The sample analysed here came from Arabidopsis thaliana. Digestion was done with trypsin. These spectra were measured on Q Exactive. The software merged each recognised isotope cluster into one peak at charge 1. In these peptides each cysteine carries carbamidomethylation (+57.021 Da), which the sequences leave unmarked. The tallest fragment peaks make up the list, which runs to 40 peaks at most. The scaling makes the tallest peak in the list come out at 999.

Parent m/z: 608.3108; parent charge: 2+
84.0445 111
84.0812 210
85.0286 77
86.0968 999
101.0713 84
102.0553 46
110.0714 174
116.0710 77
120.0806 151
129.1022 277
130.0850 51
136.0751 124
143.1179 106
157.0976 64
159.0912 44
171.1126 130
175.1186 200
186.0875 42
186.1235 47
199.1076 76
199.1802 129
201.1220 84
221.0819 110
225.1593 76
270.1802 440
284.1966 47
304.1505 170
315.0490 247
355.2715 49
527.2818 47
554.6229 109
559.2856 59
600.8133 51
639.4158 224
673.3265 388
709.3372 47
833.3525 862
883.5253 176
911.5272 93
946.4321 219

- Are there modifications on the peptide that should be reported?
  Modifications to report: none.

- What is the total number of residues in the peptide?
  It contains 12 residues.

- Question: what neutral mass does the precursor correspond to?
  1214.607 Da. Working: subtract the proton mass 1.00728 from the m/z, then multiply by 2.

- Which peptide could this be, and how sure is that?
  VGLICGGPSAER, 0.99

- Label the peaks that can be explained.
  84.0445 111 immonium E-H2O
84.0812 210 ?
85.0286 77 ?
86.0968 999 immonium L/I
101.0713 84 ?
102.0553 46 immonium E
110.0714 174 ?
116.0710 77 ?
120.0806 151 ?
129.1022 277 a(2)
130.0850 51 ?
136.0751 124 ?
143.1179 106 internal-GL-CO
157.0976 64 b(2)
159.0912 44 ?
171.1126 130 internal-GL
175.1186 200 y(1)
186.0875 42 ?
186.1235 47 ?
199.1076 76 ?
199.1802 129 ?
201.1220 84 ?
221.0819 110 ?
225.1593 76 ?
270.1802 440 b(3)
284.1966 47 internal-GLI
304.1505 170 ?
315.0490 247 ?
355.2715 49 ?
527.2818 47 ?
554.6229 109 ?
559.2856 59 y(5)
600.8133 51 ?
639.4158 224 ?
673.3265 388 y(7)
709.3372 47 ?
833.3525 862 y(8)
883.5253 176 ?
911.5272 93 ?
946.4321 219 y(9)

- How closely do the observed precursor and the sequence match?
  The mass error is -0.6 ppm, as the calculated m/z is 608.3112.

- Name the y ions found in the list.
  y1, y5, y7, y8 and y9.

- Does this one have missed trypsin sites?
  Zero missed sites.